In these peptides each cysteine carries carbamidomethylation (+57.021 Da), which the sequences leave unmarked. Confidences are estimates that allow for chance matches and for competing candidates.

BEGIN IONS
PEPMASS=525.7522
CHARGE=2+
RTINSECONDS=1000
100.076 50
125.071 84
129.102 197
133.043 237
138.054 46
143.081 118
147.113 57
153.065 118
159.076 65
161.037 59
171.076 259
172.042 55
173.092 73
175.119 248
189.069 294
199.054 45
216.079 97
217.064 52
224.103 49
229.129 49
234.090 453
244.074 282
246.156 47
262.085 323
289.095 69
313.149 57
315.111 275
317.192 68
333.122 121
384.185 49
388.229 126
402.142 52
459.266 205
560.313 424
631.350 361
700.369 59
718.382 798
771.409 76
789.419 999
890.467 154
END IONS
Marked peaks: 175.119 y1 +R, 246.156 y2 +A, 317.192 y3 +A, 388.229 y4 +A, 459.266 y5 +A, 560.313 y6 +T, 631.350 y7 +A, 718.382 y8 +S, 789.419 y9 +A, 890.467 y10 +T, 262.085 b2 +CT, 333.122 b3 +A, 229.129 y2-17, 700.369 y8-18, 771.409 y9-18, 244.074 b2-18, 315.111 b3-18, 402.142 b4-18, 133.043 a1, 234.090 a2, 143.081 internal AA, 159.076 internal AS, 173.092 internal TA
Plausible peptides:
* CTASATAAAAR (0.99)
PTMs: only the fixed ones
Formula: C40H71N15O16S
Monoisotopic mass: 1049.4924 Da
Precursor error: -2.4 ppm
Share of listed intensity explained: 77%
Bond coverage: 10 of 10
From protein: Mucin-5B (MUC5B, Q9HC84)
Taxon: Homo sapiens
Cleavage: one end was not made by the enzyme

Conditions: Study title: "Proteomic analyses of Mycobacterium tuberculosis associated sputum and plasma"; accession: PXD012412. Species in the dataset: Mycobacterium tuberculosis and Homo sapiens. Sample conditions: extract: FASP tryptic digest. Enzymatic digestion was performed using trypsin. The peptide ions were fragmented by HCD; the mass spectrometer was Q Exactive.